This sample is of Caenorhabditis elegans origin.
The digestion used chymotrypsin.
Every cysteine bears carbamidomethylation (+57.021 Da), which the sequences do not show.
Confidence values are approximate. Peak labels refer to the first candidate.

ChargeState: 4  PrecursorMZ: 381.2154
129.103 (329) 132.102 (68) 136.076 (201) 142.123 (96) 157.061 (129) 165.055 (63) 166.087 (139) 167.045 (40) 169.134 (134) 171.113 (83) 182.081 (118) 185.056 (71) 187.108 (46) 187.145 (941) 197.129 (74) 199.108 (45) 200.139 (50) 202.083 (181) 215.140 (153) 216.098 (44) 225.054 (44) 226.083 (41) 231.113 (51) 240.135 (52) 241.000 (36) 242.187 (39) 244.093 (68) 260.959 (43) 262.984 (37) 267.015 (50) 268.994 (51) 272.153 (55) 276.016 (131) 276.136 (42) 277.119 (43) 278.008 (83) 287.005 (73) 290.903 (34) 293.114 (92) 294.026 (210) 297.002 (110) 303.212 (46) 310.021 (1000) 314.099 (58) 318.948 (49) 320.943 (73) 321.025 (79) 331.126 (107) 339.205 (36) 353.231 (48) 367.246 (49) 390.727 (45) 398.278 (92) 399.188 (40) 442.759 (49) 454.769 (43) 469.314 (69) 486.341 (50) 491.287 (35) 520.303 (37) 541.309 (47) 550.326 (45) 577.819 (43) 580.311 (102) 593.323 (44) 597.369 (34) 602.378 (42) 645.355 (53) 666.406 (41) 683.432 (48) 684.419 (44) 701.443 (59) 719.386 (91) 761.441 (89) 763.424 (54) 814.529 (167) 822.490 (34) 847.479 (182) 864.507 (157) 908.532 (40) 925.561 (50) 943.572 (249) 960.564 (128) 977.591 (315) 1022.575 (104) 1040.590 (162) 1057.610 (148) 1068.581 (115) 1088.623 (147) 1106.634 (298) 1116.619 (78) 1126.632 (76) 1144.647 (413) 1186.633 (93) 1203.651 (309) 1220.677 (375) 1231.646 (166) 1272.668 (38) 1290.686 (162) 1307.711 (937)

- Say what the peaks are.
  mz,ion
182.081,y1 +Y
580.311,y4 +RIE
864.507,y6 +KR
977.591,y7 +I
1106.634,y8 +E
1220.677,y9 +N
1307.711,y10 +S
215.140,b2 +TI
293.114,y2-H2O
719.386,y5-NH3
847.479,y6-NH3
960.564,y7-NH3
1088.623,y8-H2O
1203.651,y9-NH3
1290.686,y10-NH3
645.355,y10-H2O 2+
197.129,b2-H2O
399.188,b4-NH3
541.309,b9-NH3 2+
187.145,a2
202.083,int(SN)
216.098,int(NE-CO)
226.083,int(NE-H2O)
242.187,int(IK)
244.093,int(NE)
331.126,int(SNE)
136.076,Imm-Y

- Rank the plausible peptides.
  TISNEIKRRIEY
Certainty: 99%
Close rivals: none in contention

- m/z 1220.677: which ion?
  m/z: 1220.677 | Ion: y9 | Description: the last 9 residues (NEIKRRIEY), charge 1+

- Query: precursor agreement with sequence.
  theoretical_mz=381.2150; error=+0.9 ppm.

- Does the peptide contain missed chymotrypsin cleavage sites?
  No site was missed.